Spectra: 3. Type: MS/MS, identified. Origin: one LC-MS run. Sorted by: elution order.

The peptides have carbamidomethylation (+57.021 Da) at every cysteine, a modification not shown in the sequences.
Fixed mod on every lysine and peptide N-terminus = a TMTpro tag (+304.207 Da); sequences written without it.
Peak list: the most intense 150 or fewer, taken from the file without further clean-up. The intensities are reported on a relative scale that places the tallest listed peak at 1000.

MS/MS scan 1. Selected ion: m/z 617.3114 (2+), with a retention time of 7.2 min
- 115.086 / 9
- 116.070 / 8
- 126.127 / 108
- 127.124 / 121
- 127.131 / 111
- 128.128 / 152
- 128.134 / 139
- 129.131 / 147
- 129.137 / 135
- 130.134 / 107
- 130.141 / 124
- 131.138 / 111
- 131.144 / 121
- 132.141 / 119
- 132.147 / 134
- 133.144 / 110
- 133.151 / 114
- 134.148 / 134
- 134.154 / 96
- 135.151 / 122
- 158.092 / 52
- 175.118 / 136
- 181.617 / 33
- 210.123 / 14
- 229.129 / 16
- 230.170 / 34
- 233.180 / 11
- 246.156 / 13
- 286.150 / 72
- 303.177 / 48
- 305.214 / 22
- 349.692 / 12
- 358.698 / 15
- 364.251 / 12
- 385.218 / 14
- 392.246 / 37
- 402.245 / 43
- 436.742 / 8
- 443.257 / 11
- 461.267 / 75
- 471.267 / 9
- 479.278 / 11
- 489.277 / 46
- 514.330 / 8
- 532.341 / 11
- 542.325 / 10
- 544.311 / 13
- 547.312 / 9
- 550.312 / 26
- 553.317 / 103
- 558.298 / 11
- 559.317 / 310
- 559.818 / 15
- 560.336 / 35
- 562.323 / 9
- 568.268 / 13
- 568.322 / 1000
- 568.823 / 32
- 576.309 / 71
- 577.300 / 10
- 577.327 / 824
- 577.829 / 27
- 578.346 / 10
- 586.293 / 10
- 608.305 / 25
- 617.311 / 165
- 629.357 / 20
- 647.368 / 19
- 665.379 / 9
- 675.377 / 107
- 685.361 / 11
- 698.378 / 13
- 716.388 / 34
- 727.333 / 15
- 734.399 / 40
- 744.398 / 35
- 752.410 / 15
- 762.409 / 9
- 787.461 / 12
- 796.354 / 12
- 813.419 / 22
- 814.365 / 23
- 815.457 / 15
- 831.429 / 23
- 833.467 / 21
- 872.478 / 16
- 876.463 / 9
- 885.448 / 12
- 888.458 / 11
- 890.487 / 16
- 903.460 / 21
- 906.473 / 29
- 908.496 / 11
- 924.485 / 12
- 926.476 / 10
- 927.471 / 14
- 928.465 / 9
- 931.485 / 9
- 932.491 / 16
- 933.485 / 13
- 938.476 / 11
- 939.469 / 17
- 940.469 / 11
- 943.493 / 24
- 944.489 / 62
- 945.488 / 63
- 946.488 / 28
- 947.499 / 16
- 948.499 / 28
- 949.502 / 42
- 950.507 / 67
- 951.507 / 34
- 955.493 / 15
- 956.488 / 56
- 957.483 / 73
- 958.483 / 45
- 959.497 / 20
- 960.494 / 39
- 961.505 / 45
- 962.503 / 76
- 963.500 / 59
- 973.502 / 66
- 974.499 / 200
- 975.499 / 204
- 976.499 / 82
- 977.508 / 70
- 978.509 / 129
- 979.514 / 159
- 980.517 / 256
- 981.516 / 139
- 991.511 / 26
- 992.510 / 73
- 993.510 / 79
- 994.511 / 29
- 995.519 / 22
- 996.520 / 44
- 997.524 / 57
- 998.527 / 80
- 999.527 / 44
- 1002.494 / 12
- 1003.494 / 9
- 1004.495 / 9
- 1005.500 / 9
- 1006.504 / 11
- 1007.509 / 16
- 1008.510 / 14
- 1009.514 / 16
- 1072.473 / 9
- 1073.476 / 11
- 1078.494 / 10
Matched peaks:
  175.12 y1
  246.16 y2
  303.18 y3
  402.25 y4
  489.28 y5
  576.31 y6
  675.38 y7
  392.25 b1
  158.09 y1-NH3
  229.13 y2-NH3
  286.15 y3-NH3
  385.22 y4-NH3
  471.27 y5-H2O
  558.30 y6-H2O
  744.40 y8-H3PO4
  461.27 b2-H3PO4
  560.34 b3-H3PO4
  647.37 b4-H3PO4
  727.33 b4-H2O
  734.40 b5-H3PO4
  814.37 b5-H2O
  833.47 b6-H3PO4
  890.49 b7-H3PO4
  364.25 a1
  568.32 precursor-H3PO4^2+
  608.31 precursor-H2O^2+
  617.31 precursor^2+
  305.21 tag ion
  126.13 reporter
  127.12 reporter
  127.13 reporter
  128.13 reporter
  128.13 reporter
  129.13 reporter
  129.14 reporter
  130.13 reporter
  130.14 reporter
  131.14 reporter
  131.14 reporter
  132.14 reporter
  132.15 reporter
  133.14 reporter
  133.15 reporter
  134.15 reporter
  134.15 reporter
  135.15 reporter
  568.82 precursor-H3PO4^2+ isotope
Proposed sequence: SS[Phospho]VSSVGAR - firm, 98%
Bonds covered: 8 of 8

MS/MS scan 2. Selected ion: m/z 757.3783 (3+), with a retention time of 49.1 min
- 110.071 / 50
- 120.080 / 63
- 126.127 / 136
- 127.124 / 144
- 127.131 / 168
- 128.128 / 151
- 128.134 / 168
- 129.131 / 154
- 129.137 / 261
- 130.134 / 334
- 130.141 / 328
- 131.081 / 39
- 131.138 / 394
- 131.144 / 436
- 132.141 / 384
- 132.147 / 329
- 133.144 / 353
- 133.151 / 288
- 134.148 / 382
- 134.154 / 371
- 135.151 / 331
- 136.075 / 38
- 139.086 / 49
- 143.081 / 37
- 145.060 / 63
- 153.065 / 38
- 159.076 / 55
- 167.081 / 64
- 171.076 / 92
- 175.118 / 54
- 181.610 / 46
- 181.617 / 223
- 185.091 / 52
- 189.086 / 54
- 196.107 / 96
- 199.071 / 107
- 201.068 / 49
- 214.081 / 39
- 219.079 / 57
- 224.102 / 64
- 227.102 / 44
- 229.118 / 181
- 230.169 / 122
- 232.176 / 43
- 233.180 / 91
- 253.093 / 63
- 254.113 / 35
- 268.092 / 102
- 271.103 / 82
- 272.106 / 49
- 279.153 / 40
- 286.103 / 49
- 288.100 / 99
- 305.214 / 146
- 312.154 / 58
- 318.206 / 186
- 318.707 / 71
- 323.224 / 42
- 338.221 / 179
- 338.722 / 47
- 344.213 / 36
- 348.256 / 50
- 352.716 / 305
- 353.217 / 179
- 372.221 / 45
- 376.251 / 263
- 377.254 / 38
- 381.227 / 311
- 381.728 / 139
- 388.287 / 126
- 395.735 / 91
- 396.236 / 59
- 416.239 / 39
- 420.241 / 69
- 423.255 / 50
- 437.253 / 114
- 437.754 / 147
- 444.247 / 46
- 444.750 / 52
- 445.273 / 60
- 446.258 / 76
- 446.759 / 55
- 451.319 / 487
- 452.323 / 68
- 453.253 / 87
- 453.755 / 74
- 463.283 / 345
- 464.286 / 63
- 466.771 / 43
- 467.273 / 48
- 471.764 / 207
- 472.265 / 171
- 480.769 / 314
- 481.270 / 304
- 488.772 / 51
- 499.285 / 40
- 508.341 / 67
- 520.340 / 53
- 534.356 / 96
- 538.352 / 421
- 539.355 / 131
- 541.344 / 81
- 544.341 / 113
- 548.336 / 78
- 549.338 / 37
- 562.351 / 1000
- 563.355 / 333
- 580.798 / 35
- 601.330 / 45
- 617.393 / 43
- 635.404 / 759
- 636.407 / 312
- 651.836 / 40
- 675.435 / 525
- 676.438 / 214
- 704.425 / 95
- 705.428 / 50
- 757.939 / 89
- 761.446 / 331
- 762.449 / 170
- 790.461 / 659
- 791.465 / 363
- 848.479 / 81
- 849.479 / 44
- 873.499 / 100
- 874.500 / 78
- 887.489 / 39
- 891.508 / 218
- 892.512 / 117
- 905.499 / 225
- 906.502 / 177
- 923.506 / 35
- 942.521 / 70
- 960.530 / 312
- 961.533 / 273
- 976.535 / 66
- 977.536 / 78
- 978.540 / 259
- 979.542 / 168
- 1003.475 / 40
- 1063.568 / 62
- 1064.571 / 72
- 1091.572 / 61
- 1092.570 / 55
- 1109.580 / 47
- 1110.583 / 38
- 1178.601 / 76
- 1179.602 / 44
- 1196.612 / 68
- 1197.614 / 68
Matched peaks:
  451.32 y1
  538.35 y2
  635.40 y3
  318.21 y3^2+
  1003.48 y7
  376.25 b1
  463.28 b2
  562.35 b3
  675.44 b4
  790.46 b5
  891.51 b6
  978.54 b7
  1109.58 b8
  1196.61 b9
  520.34 y2-H2O
  617.39 y3-H2O
  704.43 y4-H3PO4
  352.72 y4-H3PO4^2+
  761.45 y5-H3PO4
  381.23 y5-H3PO4^2+
  848.48 y6-H3PO4
  905.50 y7-H3PO4
  453.25 y7-H3PO4^2+
  976.54 y8-H3PO4
  488.77 y8-H3PO4^2+
  1063.57 y9-H3PO4
  445.27 b2-H2O
  544.34 b3-H2O
  873.50 b6-H2O
  960.53 b7-H2O
  1091.57 b8-H2O
  1178.60 b9-H2O
  348.26 a1
  534.36 a3
  131.08 int(SA-CO)
  145.06 int(GS)
  159.08 int(SA)
  167.08 int(PS-H2O)
  171.08 int(TS-H2O)
  185.09 int(PS)
  189.09 int(TS)
  201.07 int(SM-H2O)
  219.08 int(SM)
  229.12 int(LD)
  305.21 tag ion
  126.13 reporter
  127.12 reporter
  127.13 reporter
  128.13 reporter
  128.13 reporter
  129.13 reporter
  129.14 reporter
  130.13 reporter
  130.14 reporter
  131.14 reporter
  131.14 reporter
  132.14 reporter
  132.15 reporter
  133.14 reporter
  133.15 reporter
  134.15 reporter
  134.15 reporter
  135.15 reporter
  318.71 y3^2+ isotope
  353.22 y4-H3PO4^2+ isotope
  377.25 b1 isotope
  381.73 y5-H3PO4^2+ isotope
  452.32 y1 isotope
  453.76 y7-H3PO4^2+ isotope
  464.29 b2 isotope
  539.36 y2 isotope
  563.36 b3 isotope
  636.41 y3 isotope
  676.44 b4 isotope
  705.43 y4-H3PO4 isotope
  762.45 y5-H3PO4 isotope
  791.47 b5 isotope
  849.48 y6-H3PO4 isotope
  874.50 b6-H2O isotope
  892.51 b6 isotope
  906.50 y7-H3PO4 isotope
  961.53 b7-H2O isotope
  977.54 y8-H3PO4 isotope
  979.54 b7 isotope
  1064.57 y9-H3PO4 isotope
  1092.57 b8-H2O isotope
  1110.58 b8 isotope
  1179.60 b9-H2O isotope
  1197.61 b9 isotope
Proposed sequence: ASVLDTSMSAGSGS[Phospho]PSK - firm, 99%
Bonds covered: 13 of 16

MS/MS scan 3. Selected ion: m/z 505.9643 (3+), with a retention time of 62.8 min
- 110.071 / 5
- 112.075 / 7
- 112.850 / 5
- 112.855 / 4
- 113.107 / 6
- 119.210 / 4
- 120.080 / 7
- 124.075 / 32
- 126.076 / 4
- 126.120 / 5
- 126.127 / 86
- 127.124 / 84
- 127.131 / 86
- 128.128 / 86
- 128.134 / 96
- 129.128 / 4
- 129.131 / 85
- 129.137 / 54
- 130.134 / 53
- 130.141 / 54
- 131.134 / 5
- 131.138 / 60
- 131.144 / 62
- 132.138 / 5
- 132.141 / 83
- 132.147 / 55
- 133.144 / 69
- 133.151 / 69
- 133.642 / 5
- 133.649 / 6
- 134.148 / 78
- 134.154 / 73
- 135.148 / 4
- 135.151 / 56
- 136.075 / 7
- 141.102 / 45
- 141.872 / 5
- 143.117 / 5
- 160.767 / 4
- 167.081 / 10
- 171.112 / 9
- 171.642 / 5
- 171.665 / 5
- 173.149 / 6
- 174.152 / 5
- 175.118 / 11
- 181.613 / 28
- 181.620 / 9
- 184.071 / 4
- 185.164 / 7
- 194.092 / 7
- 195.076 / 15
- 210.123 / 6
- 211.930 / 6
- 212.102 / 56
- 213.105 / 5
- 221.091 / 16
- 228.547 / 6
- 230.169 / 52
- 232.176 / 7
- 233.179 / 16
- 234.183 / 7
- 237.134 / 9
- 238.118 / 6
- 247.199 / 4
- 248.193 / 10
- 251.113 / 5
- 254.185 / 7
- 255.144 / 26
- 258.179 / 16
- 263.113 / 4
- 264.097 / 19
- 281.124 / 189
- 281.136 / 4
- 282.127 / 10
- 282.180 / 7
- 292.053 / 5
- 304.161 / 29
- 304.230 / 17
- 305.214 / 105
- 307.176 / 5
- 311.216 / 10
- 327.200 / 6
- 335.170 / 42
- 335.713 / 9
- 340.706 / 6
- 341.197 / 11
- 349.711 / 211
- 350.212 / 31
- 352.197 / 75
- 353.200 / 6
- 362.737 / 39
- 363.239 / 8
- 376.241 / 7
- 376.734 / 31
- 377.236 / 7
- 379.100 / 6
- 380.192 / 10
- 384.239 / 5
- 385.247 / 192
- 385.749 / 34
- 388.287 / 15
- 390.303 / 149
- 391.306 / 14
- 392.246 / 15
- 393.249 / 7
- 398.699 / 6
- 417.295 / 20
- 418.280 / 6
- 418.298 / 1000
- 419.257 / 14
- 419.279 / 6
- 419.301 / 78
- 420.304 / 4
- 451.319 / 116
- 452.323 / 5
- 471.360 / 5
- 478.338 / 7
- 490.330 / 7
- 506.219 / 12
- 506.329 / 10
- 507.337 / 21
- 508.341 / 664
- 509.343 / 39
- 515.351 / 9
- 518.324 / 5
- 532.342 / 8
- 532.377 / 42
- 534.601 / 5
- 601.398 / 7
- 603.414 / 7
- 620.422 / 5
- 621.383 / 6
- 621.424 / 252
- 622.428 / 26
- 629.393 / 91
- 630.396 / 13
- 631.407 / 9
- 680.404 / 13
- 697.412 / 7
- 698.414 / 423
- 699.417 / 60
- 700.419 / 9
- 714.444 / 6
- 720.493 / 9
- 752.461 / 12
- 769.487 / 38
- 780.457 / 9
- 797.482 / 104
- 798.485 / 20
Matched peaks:
  451.32 y1
  508.34 y2
  621.42 y3
  311.22 y3^2+
  720.49 y4
  418.30 b1
  515.35 b2
  629.39 b3
  490.33 y2-H2O
  603.41 y3-H2O
  698.41 b4-H3PO4
  797.48 b5-H3PO4
  390.30 a1
  601.40 a3
  143.12 int(LG-CO)
  171.11 int(LG)
  212.10 int(PN)
  379.10 int(PNS[Phospho])
  305.21 tag ion
  126.12 reporter
  126.13 reporter
  127.12 reporter
  127.13 reporter
  128.13 reporter
  128.13 reporter
  129.13 reporter
  129.13 reporter
  129.14 reporter
  130.13 reporter
  130.14 reporter
  131.13 reporter
  131.14 reporter
  131.14 reporter
  132.14 reporter
  132.14 reporter
  132.15 reporter
  133.14 reporter
  133.15 reporter
  134.15 reporter
  134.15 reporter
  135.15 reporter
  135.15 reporter
  213.11 int(PN) isotope
  391.31 a1 isotope
  419.30 b1 isotope
  420.30 b1 2nd isotope
  452.32 y1 isotope
  509.34 y2 isotope
  622.43 y3 isotope
  630.40 b3 isotope
  699.42 b4-H3PO4 isotope
  700.42 b4-H3PO4 2nd isotope
  798.49 b5-H3PO4 isotope
Proposed sequence: LPNS[Phospho]VLGK - firm, 99%
Bonds covered: 7 of 7

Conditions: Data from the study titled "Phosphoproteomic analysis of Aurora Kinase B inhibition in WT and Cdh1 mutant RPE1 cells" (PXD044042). This sample is of Homo sapiens origin. Proteins were digested with trypsin. Acquisition: HCD on Orbitrap Eclipse.